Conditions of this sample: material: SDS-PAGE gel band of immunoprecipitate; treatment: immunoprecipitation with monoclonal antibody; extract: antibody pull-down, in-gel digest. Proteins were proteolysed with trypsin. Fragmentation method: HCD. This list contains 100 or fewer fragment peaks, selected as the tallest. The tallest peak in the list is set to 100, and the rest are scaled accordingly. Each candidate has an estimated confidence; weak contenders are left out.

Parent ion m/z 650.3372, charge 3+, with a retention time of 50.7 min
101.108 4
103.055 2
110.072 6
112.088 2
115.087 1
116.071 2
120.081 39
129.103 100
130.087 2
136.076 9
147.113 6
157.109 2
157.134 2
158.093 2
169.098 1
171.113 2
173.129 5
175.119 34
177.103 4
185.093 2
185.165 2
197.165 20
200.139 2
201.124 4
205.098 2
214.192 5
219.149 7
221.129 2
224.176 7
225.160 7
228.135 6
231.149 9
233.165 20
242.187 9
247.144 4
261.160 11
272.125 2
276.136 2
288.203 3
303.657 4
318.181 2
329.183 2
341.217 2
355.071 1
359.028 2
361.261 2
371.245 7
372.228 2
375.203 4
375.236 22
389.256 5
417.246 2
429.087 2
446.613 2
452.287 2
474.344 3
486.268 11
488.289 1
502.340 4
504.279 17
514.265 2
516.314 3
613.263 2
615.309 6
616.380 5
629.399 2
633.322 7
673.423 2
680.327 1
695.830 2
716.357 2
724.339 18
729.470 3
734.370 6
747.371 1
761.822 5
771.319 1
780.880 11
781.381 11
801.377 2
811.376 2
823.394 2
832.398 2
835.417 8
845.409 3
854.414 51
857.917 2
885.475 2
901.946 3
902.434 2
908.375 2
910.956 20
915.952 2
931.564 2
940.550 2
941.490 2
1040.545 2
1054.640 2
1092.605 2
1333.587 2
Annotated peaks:
  175.12 y1 +R
  288.20 y2 +L
  375.24 y3 +S
  504.28 y4 +E
  633.32 y5 +E
  734.37 y6 +T
  835.42 y7 +T
  695.83 y12(2+)
  724.34 y13(2+) +G
  780.88 y14(2+) +I
  854.41 y15(2+) +F
  910.96 y16(2+) +L
  242.19 b2 +KL
  389.26 b3 +F
  502.34 b4 +I
  616.38 b6 +GG
  729.47 b7 +L
  157.11 y1-H2O
  158.09 y1-NH3
  486.27 y4-H2O
  615.31 y5-H2O
  716.36 y6-H2O
  845.41 y15-H2O(2+)
  901.95 y16-H2O(2+)
  224.18 b2-H2O
  225.16 b2-NH3
  371.25 b3-H2O
  372.23 b3-NH3
  101.11 a1
  214.19 a2
  361.26 a3
  474.34 a4
  171.11 IG internal
  173.13 LS-CO internal
  201.12 LS internal
  228.14 IGG internal
  233.17 LF-CO internal
  261.16 LF internal
  318.18 FIG internal
  341.22 IGGL internal
  375.20 FIGG internal
  112.09 immonium R-NH3
  120.08 immonium F
  781.38 y14(2+)+i
Possible sequences: {"KLFIGGLSFETTEESLR + a sodium ion in place of a proton (+21.982 Da) (site open)": 0.90}
Organism: Homo sapiens
Precursor neutral mass: 1947.990 Da